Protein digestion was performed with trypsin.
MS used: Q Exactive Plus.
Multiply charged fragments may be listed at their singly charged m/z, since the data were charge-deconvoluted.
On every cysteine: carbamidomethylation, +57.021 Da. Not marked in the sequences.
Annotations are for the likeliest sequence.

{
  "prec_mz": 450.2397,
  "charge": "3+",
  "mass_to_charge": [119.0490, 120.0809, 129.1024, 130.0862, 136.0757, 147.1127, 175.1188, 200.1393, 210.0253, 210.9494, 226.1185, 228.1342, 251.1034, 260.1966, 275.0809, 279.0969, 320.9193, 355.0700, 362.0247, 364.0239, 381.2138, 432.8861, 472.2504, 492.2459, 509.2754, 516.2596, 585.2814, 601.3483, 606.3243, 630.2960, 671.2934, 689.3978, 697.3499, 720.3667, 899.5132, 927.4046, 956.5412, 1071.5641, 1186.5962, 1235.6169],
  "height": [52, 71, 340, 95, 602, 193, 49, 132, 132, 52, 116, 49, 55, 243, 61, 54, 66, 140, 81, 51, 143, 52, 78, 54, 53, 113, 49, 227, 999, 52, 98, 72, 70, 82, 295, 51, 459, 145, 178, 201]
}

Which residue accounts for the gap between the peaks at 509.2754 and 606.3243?
Taking the difference yields 97.0489, in agreement with proline (P), residue mass 97.0528.

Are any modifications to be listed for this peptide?
No modifications to list.

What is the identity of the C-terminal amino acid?
The residue is lysine (K).

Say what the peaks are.
606.32 -> y5 | 129.10 -> y1-H2O | 1235.62 -> y10 | 147.11 -> y1 | 381.21 -> y3 | 516.26 -> b4 | 130.09 -> y1-NH3 | 720.37 -> y6 | 120.08 -> immonium F | 492.25 -> y4-NH3 | 509.28 -> y4

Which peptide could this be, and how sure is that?
IKNCLNPQFSK
Confidence: 99%